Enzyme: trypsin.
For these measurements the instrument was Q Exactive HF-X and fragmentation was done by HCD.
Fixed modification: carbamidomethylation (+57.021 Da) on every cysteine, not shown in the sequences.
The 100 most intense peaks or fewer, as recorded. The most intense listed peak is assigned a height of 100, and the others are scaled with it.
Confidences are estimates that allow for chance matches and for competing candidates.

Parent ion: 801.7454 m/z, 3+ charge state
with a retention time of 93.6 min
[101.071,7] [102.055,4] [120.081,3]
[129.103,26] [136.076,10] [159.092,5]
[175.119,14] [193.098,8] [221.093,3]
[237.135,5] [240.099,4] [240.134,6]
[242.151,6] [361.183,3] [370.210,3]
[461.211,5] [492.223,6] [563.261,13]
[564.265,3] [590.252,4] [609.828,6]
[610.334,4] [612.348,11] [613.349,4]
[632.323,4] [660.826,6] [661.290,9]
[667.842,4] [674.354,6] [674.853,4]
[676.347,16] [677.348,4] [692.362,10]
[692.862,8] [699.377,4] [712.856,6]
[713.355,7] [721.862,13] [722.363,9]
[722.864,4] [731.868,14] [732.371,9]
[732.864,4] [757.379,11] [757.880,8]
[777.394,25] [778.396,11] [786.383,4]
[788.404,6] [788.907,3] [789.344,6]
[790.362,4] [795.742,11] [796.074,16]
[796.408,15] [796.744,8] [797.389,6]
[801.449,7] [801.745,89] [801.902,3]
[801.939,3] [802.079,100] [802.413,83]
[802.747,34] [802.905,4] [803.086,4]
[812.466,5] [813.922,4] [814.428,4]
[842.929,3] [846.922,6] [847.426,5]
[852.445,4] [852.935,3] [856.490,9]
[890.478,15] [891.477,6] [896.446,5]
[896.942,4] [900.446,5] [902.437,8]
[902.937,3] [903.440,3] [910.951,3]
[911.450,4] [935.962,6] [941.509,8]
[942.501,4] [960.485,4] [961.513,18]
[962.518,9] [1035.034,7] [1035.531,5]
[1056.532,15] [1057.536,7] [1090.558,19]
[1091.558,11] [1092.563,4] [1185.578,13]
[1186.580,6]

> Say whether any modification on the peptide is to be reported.
The answer is no.

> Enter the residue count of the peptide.
21 residues long.

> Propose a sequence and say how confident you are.
  QRVIDSLEDEKEALTLAMADR | 99%

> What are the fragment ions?
a1 (101.071) | imm(E) (102.055) | y1 (175.119) | y3 (361.183) | y4 (492.223) | y5 (563.261) | y5 isotope (564.265) | y11 2+ (609.828) | y11 2+ isotope (610.334) | b5 (612.348) | b5 isotope (613.349) | y12 2+ (674.354) | y12 2+ isotope (674.853) | y6 (676.347) | y6 isotope (677.348) | b6 (699.377) | b12-H2O 2+ (712.856) | b12-NH3 2+ (713.355) | b12 2+ (721.862) | b12 2+ isotope (722.363) | b12 2+ 2nd isotope (722.864) | y13 2+ (731.868) | y13 2+ isotope (732.371) | b13 2+ (757.379) | b13 2+ isotope (757.880) | y7 (777.394) | y7 isotope (778.396) | precursor-H2O 3+ (795.742) | precursor-H2O 3+ isotope (796.074) | precursor-H2O 3+ 2nd isotope (796.408) | precursor-H2O 3+ 3rd isotope (796.744) | precursor 3+ (801.745) | precursor 3+ isotope (802.079) | precursor 3+ 2nd isotope (802.413) | precursor 3+ 3rd isotope (802.747) | b7 (812.466) | b14 2+ (813.922) | b14 2+ isotope (814.428) | y15 2+ (852.935) | y8 (890.478) | y8 isotope (891.477) | y16 2+ (896.446) | y16 2+ isotope (896.942) | b8 (941.509) | y9 (961.513) | y9 isotope (962.518) | b9 (1056.532) | b9 isotope (1057.536) | y10 (1090.558) | y10 isotope (1091.558) | y10 2nd isotope (1092.563) | b10 (1185.578) | b10 isotope (1186.580)
Probably co-isolated: GYNPGLLVHSDLAYLQAEGGGDR, charge 3, m/z 801.40; its peaks: b2 (221.093) | y5 (461.211) | y6 (590.252) | y7 (661.290) | y9 (902.437)